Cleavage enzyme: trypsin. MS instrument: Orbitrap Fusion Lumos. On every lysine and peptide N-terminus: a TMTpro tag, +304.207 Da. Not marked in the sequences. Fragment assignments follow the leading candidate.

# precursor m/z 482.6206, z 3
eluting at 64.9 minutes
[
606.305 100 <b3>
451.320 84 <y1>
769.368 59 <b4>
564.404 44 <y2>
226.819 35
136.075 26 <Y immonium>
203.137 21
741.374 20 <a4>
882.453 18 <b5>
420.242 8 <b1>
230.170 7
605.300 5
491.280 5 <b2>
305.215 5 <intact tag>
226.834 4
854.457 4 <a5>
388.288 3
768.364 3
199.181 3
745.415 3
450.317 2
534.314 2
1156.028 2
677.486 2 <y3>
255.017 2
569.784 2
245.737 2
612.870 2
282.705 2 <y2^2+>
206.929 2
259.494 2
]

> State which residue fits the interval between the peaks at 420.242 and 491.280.
A residue mass of 71.037, that of alanine (A), matches the observed gap of 71.038.

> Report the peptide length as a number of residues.
Number of residues: 7.

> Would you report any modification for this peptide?
No, there is none to report.

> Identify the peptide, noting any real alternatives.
{"DADYLIK": "high, 98%"}